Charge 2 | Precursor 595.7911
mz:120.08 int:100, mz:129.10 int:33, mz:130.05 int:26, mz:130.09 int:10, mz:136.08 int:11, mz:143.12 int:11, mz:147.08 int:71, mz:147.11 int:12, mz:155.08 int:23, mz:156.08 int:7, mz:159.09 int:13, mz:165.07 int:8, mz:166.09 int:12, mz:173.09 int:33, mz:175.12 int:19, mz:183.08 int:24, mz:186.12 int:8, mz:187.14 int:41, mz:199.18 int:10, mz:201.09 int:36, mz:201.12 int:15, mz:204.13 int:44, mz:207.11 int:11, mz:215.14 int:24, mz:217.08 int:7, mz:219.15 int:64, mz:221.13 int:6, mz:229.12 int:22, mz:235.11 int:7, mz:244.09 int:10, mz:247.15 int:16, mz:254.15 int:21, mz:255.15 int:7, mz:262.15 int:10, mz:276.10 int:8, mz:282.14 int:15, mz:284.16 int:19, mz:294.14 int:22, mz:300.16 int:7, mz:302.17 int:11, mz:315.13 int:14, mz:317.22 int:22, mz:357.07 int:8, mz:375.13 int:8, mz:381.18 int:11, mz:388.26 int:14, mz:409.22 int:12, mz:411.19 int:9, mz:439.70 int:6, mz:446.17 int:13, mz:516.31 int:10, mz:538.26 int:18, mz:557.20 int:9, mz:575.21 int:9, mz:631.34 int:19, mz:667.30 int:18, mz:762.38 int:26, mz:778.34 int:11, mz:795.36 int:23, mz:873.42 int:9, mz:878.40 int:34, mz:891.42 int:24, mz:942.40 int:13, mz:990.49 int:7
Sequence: EAVEMDQAIGK
Estimated probability: 99%
Modifications: none
Molecular formula: C49H83N13O19S
Intensity explained: 33%
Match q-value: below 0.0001
Neutral mass: 1189.568 Da
Cleavage: one end was not made by the enzyme
Peak assignments:
204.13 → y(2)
201.09 → b(2)
173.09 → a(2)
129.10 → y(1)-18
762.38 → y(7)
891.42 → y(8)
183.08 → b(2)-18
317.22 → y(3)
631.34 → y(6)
282.14 → b(3)-18
388.26 → y(4)
315.13 → internal-DQA
446.17 → internal-MDQA
147.11 → y(1)
516.31 → y(5)
130.09 → y(1)-17
873.42 → y(8)-18
411.19 → b(4)-18
375.13 → internal-MDQ
186.12 → y(2)-18
990.49 → y(9)
300.16 → b(3)

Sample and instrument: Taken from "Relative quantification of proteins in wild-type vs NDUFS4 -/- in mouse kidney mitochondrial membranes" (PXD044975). Derived from Mus musculus. Sample conditions: material: kidney mitochondrial membranes; genotype: wild type; health: healthy; time: age 4-5 weeks. Protease used: trypsin. The measurements used Q Exactive HF as the mass spectrometer and HCD for fragmentation.